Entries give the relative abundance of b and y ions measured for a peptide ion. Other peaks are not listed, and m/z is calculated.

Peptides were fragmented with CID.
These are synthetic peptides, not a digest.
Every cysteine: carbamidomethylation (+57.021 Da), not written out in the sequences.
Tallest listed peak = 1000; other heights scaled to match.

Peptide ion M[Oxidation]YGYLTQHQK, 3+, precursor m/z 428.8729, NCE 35
138.089 ... 2 y2^2+
147.113 ... 14 y1
206.619 ... 7 y3^2+
270.648 ... 6 y4^2+
275.171 ... 45 y2
311.106 ... 89 b2
321.172 ... 209 y5^2+
368.127 ... 24 b3
377.714 ... 282 y6^2+
412.230 ... 66 y3
459.246 ... 230 y7^2+
487.756 ... 1000 y8^2+
505.724 ... 50 b8^2+
531.191 ... 27 b4
540.289 ... 46 y4
569.288 ... 265 y9^2+
641.337 ... 34 y5
644.275 ... 40 b5
745.323 ... 5 b6
754.421 ... 7 y6
873.381 ... 8 b7
917.484 ... 1 y7
1010.440 ... 2 b8

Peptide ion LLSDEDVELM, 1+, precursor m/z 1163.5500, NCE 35
392.185 ... 4 y3
429.234 ... 24 b4
491.253 ... 6 y4
558.277 ... 75 b5
606.280 ... 24 y5
673.304 ... 111 b6
735.323 ... 27 y6
772.372 ... 353 b7
850.350 ... 18 y7
901.415 ... 880 b8
937.382 ... 29 y8
1014.499 ... 1000 b9
1050.466 ... 34 y9

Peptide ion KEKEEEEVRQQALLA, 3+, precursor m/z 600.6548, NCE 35
203.139 ... 44 y2
258.145 ... 20 b2
316.223 ... 26 y3
386.240 ... 8 b3
387.187 ... 18 b6^2+
387.260 ... 18 y4
400.243 ... 8 y7^2+
501.243 ... 50 b8^2+
514.298 ... 22 y9^2+
515.282 ... 32 b4
515.319 ... 32 y5
578.820 ... 87 y10^2+
579.293 ... 87 b9^2+
643.323 ... 39 b10^2+
643.341 ... 39 y11^2+
643.377 ... 39 y6
644.325 ... 20 b5
707.352 ... 30 b11^2+
707.862 ... 30 y12^2+
742.871 ... 189 b12^2+
773.368 ... 19 b6
799.413 ... 1000 b13^2+
799.478 ... 1000 y7
836.431 ... 42 y14^2+
855.955 ... 143 b14^2+
898.547 ... 8 y8
902.410 ... 10 b7
1001.479 ... 8 b8
1027.589 ... 1 y9
1156.632 ... 2 y10
1157.580 ... 1 b9

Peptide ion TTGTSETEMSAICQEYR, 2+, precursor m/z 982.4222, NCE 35
338.182 ... 51 y2
448.204 ... 52 b5
467.225 ... 122 y3
513.737 ... 31 y8^2+
577.246 ... 47 b6
579.258 ... 35 y9^2+
595.283 ... 149 y4
678.294 ... 19 b7
694.303 ... 26 y11^2+
755.314 ... 1000 y5
802.340 ... 53 y13^2+
807.337 ... 62 b8
868.398 ... 499 y6
881.375 ... 63 y15^2+
931.898 ... 98 y16^2+
938.377 ... 499 b9
939.435 ... 483 y7
1025.409 ... 35 b10
1026.467 ... 412 y8
1096.446 ... 50 b11
1157.508 ... 233 y9
1209.530 ... 169 b12
1286.550 ... 213 y10
1369.561 ... 53 b13
1387.598 ... 211 y11
1497.620 ... 30 b14
1516.641 ... 60 y12
1603.673 ... 37 y13
1626.662 ... 49 b15
1761.742 ... 14 y15
1789.725 ... 74 b16

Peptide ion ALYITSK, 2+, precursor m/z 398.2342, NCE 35
185.128 ... 844 b2
224.642 ... 1 y4^2+
234.145 ... 39 y2
306.174 ... 5 y5^2+
335.193 ... 158 y3
348.192 ... 161 b3
362.716 ... 73 y6^2+
448.277 ... 406 y4
461.276 ... 57 b4
562.324 ... 26 b5
611.340 ... 1000 y5
649.356 ... 7 b6
724.424 ... 53 y6

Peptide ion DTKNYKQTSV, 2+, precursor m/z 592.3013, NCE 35
205.118 ... 32 y2
217.082 ... 23 b2
306.166 ... 29 y3
345.177 ... 12 b3
363.195 ... 11 y6^2+
375.693 ... 29 b6^2+
434.225 ... 36 y4
439.722 ... 16 b7^2+
459.220 ... 65 b4
484.264 ... 191 y8^2+
490.246 ... 81 b8^2+
533.762 ... 562 b9^2+
534.788 ... 1000 y9^2+
562.320 ... 133 y5
622.283 ... 65 b5
725.383 ... 119 y6
750.378 ... 204 b6
839.426 ... 152 y7
878.437 ... 33 b7
967.521 ... 21 y8
979.484 ... 38 b8
1066.516 ... 11 b9
1068.568 ... 2 y9

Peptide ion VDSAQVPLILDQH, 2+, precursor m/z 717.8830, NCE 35
215.103 ... 2 b2
284.135 ... 16 y2
302.135 ... 8 b3
373.172 ... 12 b4
399.162 ... 46 y3
418.237 ... 1 y7^2+
501.230 ... 90 b5
512.246 ... 115 y4
531.801 ... 7 y9^2+
567.319 ... 6 y10^2+
600.299 ... 289 b6
610.835 ... 25 y11^2+
625.330 ... 49 y5
668.349 ... 12 y12^2+
697.352 ... 7 b7
738.414 ... 13 y6
810.436 ... 25 b8
835.467 ... 1000 y7
923.520 ... 87 b9
934.536 ... 198 y8
1036.604 ... 56 b10
1062.594 ... 56 y9
1133.631 ... 17 y10
1151.631 ... 23 b11
1220.663 ... 7 y11
1279.689 ... 11 b12
1335.690 ... 1 y12

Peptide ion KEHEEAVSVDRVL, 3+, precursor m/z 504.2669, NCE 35
194.139 ... 2 y3^2+
231.170 ... 5 y2
251.653 ... 2 y4^2+
258.145 ... 11 b2
262.627 ... 1 b4^2+
301.187 ... 27 y5^2+
327.148 ... 41 b5^2+
344.703 ... 121 y6^2+
362.667 ... 201 b6^2+
387.271 ... 235 y3
394.237 ... 67 y7^2+
395.204 ... 23 b3
412.201 ... 1000 b7^2+
429.756 ... 20 y8^2+
455.717 ... 427 b8^2+
494.277 ... 36 y9^2+
502.298 ... 3 y4
524.246 ... 14 b4
562.765 ... 42 b10^2+
601.367 ... 279 y5
627.328 ... 29 y11^2+
640.815 ... 130 b11^2+
653.289 ... 43 b5
688.399 ... 778 y6
690.349 ... 348 b12^2+
724.326 ... 194 b6
787.467 ... 60 y7
823.394 ... 186 b7
858.504 ... 13 y8
910.427 ... 29 b8
987.547 ... 1 y9
1124.522 ... 1 b10

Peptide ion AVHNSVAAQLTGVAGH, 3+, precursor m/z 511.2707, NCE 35
156.077 ... 15 y1
171.113 ... 3 b2
213.098 ... 36 y2
271.140 ... 51 y6^2+
284.135 ... 73 y3
304.661 ... 10 b6^2+
308.172 ... 18 b3
327.682 ... 63 y7^2+
340.180 ... 17 b7^2+
375.698 ... 105 b8^2+
383.204 ... 157 y4
391.711 ... 67 y8^2+
422.215 ... 24 b4
427.230 ... 39 y9^2+
439.728 ... 1000 b9^2+
440.225 ... 1000 y5
462.749 ... 31 y10^2+
496.270 ... 584 b10^2+
509.247 ... 1 b5
541.273 ... 575 y6
546.793 ... 580 b11^2+
555.799 ... 1 y12^2+
575.304 ... 80 b12^2+
608.315 ... 57 b6
612.820 ... 2 y13^2+
624.838 ... 160 b13^2+
654.357 ... 233 y7
660.357 ... 124 b14^2+
679.352 ... 85 b7
681.350 ... 10 y14^2+
688.868 ... 17 b15^2+
730.884 ... 2 y15^2+
750.389 ... 80 b8
782.416 ... 37 y8
853.453 ... 6 y9
878.448 ... 110 b9
924.490 ... 5 y10
991.532 ... 20 b10
1023.558 ... 1 y11
1149.601 ... 1 b12

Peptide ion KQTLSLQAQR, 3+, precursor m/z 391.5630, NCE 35
129.084 ... 44 b2^2+
152.092 ... 22 y2^2+
175.119 ... 73 y1
187.611 ... 53 y3^2+
236.150 ... 6 b4^2+
251.640 ... 256 y4^2+
257.161 ... 31 b2
279.666 ... 76 b5^2+
303.178 ... 176 y2
308.182 ... 182 y5^2+
336.208 ... 176 b6^2+
351.698 ... 65 y6^2+
358.208 ... 37 b3
374.215 ... 1000 y3
400.237 ... 329 b7^2+
408.240 ... 30 y7^2+
435.756 ... 198 b8^2+
458.764 ... 30 y8^2+
471.293 ... 124 b4
499.785 ... 40 b9^2+
502.273 ... 635 y4
522.793 ... 17 y9^2+
558.325 ... 316 b5
615.357 ... 23 y5
671.409 ... 242 b6
702.389 ... 11 y6
799.467 ... 36 b7
815.473 ... 1 y7
870.504 ... 3 b8